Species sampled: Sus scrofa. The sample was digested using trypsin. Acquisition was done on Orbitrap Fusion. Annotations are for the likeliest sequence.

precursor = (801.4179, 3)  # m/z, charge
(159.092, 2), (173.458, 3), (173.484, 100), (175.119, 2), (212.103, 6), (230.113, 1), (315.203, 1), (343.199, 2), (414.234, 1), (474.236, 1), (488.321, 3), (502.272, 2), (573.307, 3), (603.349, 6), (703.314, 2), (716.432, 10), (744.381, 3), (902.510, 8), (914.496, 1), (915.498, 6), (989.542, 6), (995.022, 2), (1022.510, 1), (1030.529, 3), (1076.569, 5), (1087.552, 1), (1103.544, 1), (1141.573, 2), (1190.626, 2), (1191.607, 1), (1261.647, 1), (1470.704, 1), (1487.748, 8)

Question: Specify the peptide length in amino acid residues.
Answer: Residue count: 22.

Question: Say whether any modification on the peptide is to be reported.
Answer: Yes - carboxymethylation on C6.

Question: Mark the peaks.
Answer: y1 +R (175.119) | y4 +TVI (488.321) | y5 +D (603.349) | y6 +L (716.432) | y7 +W (902.510) | y8 +S (989.542) | y9 +S (1076.569) | y10 +N (1190.626) | y11 +A (1261.647) | y13 +PE (1487.748) | y13^2 (744.381) | y16^2 +LKV (914.496) | y17^2 +C[+58.0055] (995.022) | y18^2 +A (1030.529) | b3 +ASA (230.113) | b4 +L (343.199) | b5 +A (414.234) | b9 (915.498) | b11 +PE (1141.573) | y13-NH3 (1470.704) | b3-H2O (212.103) | a4 (315.203) | internal AC[+58.0055]LK (474.236) | internal C[+58.0055]LKV (502.272) | immonium W (159.092)

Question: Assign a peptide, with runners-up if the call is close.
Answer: ASALAC[+58.0055]LKVPEANSSWLDTVIR
Chance of being right: 99%

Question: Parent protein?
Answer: Acetyltransferase component of pyruvate dehydrogenase complex (A0A8D2A4H4), residues 504 to 525; it is shared, with other genes numbering 22.

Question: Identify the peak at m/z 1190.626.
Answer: The peak at m/z 1190.626 is y10: the last 10 residues (NSSWLDTVIR), charge 1+.